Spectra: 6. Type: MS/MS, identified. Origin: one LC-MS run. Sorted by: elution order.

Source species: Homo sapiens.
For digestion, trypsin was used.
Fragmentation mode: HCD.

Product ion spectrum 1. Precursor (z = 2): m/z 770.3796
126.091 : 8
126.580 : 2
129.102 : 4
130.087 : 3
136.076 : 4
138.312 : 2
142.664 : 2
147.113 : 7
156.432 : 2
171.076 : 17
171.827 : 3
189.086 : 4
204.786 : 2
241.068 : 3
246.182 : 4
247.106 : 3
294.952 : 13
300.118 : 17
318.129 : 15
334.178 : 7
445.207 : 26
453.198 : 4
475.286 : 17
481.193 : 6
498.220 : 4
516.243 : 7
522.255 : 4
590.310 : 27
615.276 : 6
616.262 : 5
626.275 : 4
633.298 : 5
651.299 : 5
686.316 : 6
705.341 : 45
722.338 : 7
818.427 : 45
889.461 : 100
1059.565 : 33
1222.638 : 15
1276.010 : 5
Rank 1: STEYK[+42.0106]ALDDTQVK 99%
Elemental formula: C66H106N16O26
Theoretical neutral mass: 1538.7464 Da
Error: -1.1 ppm
Measured neutral mass: 1538.745 Da
Matched peaks: 126.09 imm(K(ac)-NH3); 129.10 y1-H2O; 130.09 y1-NH3; 136.08 imm(Y); 147.11 y1; 171.08 b2-H2O; 189.09 b2; 246.18 y2; 300.12 b3-H2O; 318.13 b3; 334.18 int(YK[+42.0106]); 453.20 a4; 475.29 y4; 481.19 b4; 590.31 y5; 633.30 b5-H2O; 651.30 b5; 705.34 y6; 722.34 b6; 818.43 y7; 889.46 y8; 1059.57 y9; 1222.64 y10

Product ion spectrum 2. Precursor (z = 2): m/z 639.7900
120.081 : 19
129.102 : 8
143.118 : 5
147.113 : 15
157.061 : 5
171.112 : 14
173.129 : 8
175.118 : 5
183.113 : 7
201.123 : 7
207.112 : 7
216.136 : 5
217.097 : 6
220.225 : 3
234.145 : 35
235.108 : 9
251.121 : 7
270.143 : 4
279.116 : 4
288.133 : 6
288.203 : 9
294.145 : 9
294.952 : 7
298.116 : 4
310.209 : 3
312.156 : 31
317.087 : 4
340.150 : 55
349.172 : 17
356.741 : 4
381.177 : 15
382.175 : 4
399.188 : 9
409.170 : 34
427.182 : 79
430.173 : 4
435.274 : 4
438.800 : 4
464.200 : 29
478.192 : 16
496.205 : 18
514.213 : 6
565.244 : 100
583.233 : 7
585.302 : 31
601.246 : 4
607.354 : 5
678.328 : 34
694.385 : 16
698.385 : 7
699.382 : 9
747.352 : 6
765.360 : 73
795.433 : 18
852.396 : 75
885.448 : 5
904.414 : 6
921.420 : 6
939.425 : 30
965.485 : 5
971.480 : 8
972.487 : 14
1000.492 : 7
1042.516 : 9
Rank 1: [-17.0265]-QDLSSSLTDDSK 99%
Elemental formula: C51H83N13O25
Theoretical neutral mass: 1277.5623 Da
Error: +2.5 ppm
Measured neutral mass: 1277.565 Da
Matched peaks: 129.10 y1-H2O; 147.11 y1; 173.13 int(LS-CO); 183.11 int(LS-H2O); 201.12 int(LS); 216.14 y2-H2O; 234.15 y2; 312.16 a3; 340.15 b3; 349.17 y3; 399.19 a4; 409.17 b4-H2O; 427.18 b4; 464.20 y4; 496.21 b5-H2O; 514.21 b5; 565.24 y5; 583.23 b6-H2O; 601.25 b6; 678.33 y6; 747.35 y7-H2O; 765.36 y7; 852.40 y8; 921.42 y9-H2O; 939.43 y9

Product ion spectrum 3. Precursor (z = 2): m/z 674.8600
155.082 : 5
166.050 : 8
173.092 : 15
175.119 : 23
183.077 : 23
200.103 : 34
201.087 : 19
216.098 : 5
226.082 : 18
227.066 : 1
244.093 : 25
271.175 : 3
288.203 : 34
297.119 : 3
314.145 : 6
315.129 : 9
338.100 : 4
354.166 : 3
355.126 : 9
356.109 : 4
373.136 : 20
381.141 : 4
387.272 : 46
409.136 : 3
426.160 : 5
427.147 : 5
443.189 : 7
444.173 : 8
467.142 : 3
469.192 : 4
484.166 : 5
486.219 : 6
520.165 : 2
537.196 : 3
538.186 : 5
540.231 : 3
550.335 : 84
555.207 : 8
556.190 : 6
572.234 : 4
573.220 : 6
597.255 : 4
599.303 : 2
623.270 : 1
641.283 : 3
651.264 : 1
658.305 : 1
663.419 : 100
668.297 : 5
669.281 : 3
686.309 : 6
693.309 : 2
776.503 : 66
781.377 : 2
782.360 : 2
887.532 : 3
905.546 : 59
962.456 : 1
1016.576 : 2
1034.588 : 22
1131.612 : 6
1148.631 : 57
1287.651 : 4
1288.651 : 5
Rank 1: AQ[+0.9840]NEEILYVLR 95%
Elemental formula: C60H97N15O20
Theoretical neutral mass: 1347.7034 Da
Error: +1.5 ppm
Measured neutral mass: 1347.705 Da
Matched peaks: 173.09 a2; 175.12 y1; 183.08 b2-H2O; 201.09 b2; 216.10 int(Q[+0.9840]N-CO); 244.09 int(Q[+0.9840]N); 271.18 y2-NH3; 288.20 y2; 297.12 b3-H2O; 315.13 b3; 355.13 int(Q[+0.9840]NE-H2O); 373.14 int(Q[+0.9840]NE); 387.27 y3; 426.16 b4-H2O; 427.15 b4-NH3; 444.17 b4; 486.22 int(NEEI); 550.34 y4; 555.21 b5-H2O; 556.19 b5-NH3; 573.22 b5; 663.42 y5; 776.50 y6; 781.38 b7-H2O; 782.36 b7-NH3; 887.53 y7-H2O; 905.55 y7; 962.46 b8; 1016.58 y8-H2O; 1034.59 y8; 1131.61 y9-NH3; 1148.63 y9

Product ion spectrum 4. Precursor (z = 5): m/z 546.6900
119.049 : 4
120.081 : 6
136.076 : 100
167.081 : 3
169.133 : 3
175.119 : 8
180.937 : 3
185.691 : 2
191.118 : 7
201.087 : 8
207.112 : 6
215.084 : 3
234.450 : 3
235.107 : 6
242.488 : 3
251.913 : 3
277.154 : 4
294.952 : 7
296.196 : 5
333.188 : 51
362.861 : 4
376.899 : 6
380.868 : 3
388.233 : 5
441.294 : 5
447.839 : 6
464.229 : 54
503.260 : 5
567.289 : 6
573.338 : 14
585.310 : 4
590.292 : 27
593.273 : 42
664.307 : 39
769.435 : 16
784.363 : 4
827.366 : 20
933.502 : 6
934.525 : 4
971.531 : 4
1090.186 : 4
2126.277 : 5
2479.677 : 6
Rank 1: GDHKFPTNKENLPVVILYAEMGTR 90%
Elemental formula: C122H193N33O36S
Theoretical neutral mass: 2728.4007 Da
Error: +4.7 ppm
Measured neutral mass: 2728.414 Da
Matched peaks: 120.08 imm(F); 136.08 imm(Y); 175.12 y1; 201.09 int(AE); 207.11 int(YA-CO); 235.11 int(YA); 277.15 int(LY); 296.20 int(PVV); 333.19 y3; 464.23 y4; 593.27 y5; 664.31 y6; 827.37 y7

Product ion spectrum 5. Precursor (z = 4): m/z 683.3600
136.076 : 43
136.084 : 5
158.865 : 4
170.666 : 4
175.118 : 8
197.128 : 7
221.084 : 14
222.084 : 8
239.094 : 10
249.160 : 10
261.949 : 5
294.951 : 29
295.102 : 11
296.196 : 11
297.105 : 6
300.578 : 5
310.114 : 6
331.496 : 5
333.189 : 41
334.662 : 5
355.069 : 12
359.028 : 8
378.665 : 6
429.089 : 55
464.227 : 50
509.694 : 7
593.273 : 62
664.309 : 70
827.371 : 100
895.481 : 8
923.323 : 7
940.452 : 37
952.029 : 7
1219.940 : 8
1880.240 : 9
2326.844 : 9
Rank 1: GDHKFPTNKENLPVVILYAEMGTR with an M+1 precursor 90%
Elemental formula: C122H193N33O36S
Theoretical neutral mass: 2728.4007 Da
Measured neutral mass: 2729.411 Da (M+1 peak)
Matched peaks: 136.08 imm(Y); 175.12 y1; 197.13 int(PV); 296.20 int(PVV); 310.11 b3; 333.19 y3; 464.23 y4; 593.27 y5; 664.31 y6; 827.37 y7; 895.48 b16(2+); 940.45 y8; 952.03 b17(2+)

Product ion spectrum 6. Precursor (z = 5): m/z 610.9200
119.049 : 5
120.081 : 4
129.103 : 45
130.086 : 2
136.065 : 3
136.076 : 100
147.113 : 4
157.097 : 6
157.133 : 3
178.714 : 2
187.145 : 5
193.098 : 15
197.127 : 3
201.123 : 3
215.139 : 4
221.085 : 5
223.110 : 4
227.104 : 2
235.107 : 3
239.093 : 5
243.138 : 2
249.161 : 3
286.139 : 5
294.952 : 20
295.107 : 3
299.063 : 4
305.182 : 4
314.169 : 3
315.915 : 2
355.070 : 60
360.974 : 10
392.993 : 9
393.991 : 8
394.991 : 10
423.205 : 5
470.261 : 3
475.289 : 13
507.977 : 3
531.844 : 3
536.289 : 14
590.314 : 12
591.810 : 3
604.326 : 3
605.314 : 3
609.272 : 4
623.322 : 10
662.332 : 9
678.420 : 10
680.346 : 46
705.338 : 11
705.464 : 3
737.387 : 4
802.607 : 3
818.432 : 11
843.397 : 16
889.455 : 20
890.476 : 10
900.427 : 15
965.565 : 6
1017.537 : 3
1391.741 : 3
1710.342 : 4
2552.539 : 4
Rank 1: KMYLSGYGVELAIKSTEYKALDDTQVK 90%
Elemental formula: C137H220N32O44S
Theoretical neutral mass: 3049.5682 Da
Error: -1.5 ppm
Measured neutral mass: 3049.564 Da
Matched peaks: 129.10 y1-H2O; 130.09 y1-NH3; 136.08 imm(Y); 147.11 y1; 157.10 int(GV); 201.12 int(LS); 286.14 int(GVE); 314.17 int(ELA); 423.21 b3; 475.29 y4; 536.29 b4; 590.31 y5; 605.31 b5-H2O; 623.32 b5; 662.33 b6-H2O; 680.35 b6; 705.34 y6; 818.43 y7; 843.40 b7; 889.46 y8; 900.43 b8; 1017.54 y18-H2O(2+)